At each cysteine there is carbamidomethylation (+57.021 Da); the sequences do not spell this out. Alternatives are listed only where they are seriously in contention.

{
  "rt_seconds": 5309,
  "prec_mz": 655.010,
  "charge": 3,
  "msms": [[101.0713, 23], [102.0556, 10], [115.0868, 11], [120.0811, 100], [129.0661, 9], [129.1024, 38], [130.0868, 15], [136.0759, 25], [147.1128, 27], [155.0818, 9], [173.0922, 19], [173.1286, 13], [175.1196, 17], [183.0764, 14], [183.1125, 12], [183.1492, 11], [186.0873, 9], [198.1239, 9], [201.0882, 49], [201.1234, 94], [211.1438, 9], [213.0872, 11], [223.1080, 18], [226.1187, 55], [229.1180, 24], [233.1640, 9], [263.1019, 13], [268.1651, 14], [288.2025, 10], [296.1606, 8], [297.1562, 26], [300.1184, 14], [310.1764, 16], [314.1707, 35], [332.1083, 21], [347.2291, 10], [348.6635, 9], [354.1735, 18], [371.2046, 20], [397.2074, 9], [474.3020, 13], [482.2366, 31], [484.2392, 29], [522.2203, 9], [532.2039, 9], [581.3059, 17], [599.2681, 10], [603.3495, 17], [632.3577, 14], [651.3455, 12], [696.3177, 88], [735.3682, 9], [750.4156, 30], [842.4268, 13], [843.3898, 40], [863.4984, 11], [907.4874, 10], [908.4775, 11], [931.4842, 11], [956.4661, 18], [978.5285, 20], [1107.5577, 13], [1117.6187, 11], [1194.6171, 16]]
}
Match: EAILPQAGQVLFPDSSYK
Confidence: confident
Mods: none
Chemical formula: C90H139N21O28
Calculated mass: 1962.0098 Da
Matched intensity: 60%
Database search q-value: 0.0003
From protein: Acetyl-coa carboxylase (ACC1, B7G7S4)
Observed mass: 1962.008 Da
Identified fragments:
mz,ion
101.0713,Imm-Q
102.0556,a1
120.0811,Imm-F
129.0661,internal AG
129.1024,y1-H2O
130.0868,y1-NH3
136.0759,Imm-Y
147.1128,y1
173.0922,a2
183.0764,b2-H2O
183.1492,internal LP-CO
186.0873,internal GQ
198.1239,internal PQ-CO
201.0882,b2
211.1438,internal LP
213.0872,internal PD
226.1187,internal PQ
296.1606,b3-H2O
297.1562,internal PQA
300.1184,internal PDS
310.1764,y2
314.1707,b3
348.6635,y6²⁺
397.2074,y3
482.2366,internal PQAGQ
484.2392,y4
581.3059,internal PQAGQV
599.2681,y5
696.3177,y6
843.3898,y7
908.4775,b9
956.4661,y8
Looks chimeric with: LSEDLFEIVSR (2+), giving y1 175.1196, b2 201.1234, y4 474.3020, y5 603.3495, y6 750.4156, y7 863.4984, y8 978.5285

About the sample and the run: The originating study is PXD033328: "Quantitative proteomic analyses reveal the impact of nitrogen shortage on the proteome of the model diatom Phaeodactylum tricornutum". The analysed material came from Phaeodactylum tricornutum. The sample: strain: Pt1 CCMP2561; material: cells; time: 7 days. Proteins were proteolysed with trypsin. These are HCD spectra acquired on Q Exactive HF.